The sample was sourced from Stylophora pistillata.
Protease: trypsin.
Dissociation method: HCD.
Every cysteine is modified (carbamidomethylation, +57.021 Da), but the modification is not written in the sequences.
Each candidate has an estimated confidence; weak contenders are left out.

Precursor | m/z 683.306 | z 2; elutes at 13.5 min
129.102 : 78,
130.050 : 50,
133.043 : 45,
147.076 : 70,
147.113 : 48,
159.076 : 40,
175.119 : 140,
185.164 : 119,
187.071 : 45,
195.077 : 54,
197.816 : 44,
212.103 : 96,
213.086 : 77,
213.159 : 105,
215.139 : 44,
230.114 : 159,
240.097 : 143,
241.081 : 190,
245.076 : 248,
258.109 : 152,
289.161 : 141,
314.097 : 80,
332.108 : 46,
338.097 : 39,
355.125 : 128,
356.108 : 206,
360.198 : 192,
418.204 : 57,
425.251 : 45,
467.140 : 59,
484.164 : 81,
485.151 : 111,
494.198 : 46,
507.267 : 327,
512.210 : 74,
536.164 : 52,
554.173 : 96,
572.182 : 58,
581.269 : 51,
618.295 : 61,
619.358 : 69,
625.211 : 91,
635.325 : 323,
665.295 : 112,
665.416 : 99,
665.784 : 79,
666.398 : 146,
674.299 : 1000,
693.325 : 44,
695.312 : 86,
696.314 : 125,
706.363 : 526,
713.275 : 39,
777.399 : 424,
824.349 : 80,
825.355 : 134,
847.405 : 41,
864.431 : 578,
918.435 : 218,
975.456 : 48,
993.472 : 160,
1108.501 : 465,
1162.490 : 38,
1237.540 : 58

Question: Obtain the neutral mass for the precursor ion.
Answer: The calculation (m/z − 1.00728) × 2 returns 1364.597 Da.

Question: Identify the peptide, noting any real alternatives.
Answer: QEDESAAQFANR (0.99)

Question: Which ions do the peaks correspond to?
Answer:
internal SA	159.076
y1	175.119
a2	230.114
b2-H2O	240.097
b2-NH3	241.081
internal ED	245.076
b2	258.109
y2	289.161
internal DES-H2O	314.097
internal DES	332.108
b3-H2O	355.125
b3-NH3	356.108
y3	360.198
b4-H2O	484.164
b4-NH3	485.151
y4	507.267
b5-NH3	572.182
y5-NH3	618.295
y5	635.325
precursor-H2O++	674.299
y6	706.363
b7-H2O	713.275
y7	777.399
y8-NH3	847.405
y8	864.431
y9-H2O	975.456
y9	993.472
y10	1108.501
y11	1237.540

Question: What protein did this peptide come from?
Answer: Glycerol-3-phosphate acyltransferase 4 (Agpat6, A0A2B4S3H2), residues 371 to 382.

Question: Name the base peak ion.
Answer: The peak at m/z 674.299 comes from precursor-H2O++, that is, the whole peptide after loss of water.

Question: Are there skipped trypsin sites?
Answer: Count: 0.

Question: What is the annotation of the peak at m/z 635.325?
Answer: m/z 635.325: y5, the last 5 residues (QFANR), charge 1+.